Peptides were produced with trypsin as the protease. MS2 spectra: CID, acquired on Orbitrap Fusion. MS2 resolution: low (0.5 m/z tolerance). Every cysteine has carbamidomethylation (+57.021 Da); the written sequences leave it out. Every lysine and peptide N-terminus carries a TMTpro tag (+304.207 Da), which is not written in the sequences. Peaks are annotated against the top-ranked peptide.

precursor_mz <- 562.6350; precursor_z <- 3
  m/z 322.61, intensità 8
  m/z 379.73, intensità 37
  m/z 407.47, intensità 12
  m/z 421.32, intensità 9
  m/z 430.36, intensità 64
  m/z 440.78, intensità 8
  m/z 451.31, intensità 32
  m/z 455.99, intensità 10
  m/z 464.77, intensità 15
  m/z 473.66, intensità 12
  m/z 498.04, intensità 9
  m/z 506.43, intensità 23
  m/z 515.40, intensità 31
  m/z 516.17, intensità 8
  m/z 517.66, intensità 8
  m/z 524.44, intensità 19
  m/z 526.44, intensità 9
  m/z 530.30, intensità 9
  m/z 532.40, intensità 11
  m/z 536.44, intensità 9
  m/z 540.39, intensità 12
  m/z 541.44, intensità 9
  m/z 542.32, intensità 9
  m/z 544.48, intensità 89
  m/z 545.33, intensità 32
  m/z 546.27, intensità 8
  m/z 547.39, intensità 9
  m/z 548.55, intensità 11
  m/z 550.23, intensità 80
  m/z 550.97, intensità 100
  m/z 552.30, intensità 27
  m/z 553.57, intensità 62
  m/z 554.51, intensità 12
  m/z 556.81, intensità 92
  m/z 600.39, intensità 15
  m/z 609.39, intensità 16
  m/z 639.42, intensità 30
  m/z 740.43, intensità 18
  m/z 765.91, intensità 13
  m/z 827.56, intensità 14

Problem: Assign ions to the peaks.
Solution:
- 379.73: b4++
- 421.32: b5-H2O++
- 430.36: b5++
- 451.31: y1
- 464.77: y6++ or b6-H2O++
- 473.66: b6++
- 515.40: b7-H2O++
- 524.44: b7++
- 552.30: y2
- 556.81: prec-H2O+++
- 609.39: b9-H2O++
- 639.42: y3
- 740.43: y4
- 827.56: y5

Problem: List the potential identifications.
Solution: SDHNTSTSTK - high

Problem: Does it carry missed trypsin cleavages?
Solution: No missed cleavages.

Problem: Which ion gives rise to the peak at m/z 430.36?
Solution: The annotation at m/z 430.36 is b5++, which stands for the first 5 residues (SDHNT), charge 2+.

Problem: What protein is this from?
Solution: MYND-type zinc finger-containing chromatin reader ZMYND8 (ZMYND8, Q9ULU4), residues 1163 to 1172.

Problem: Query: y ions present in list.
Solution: y1, y2, y3, y4 and y5.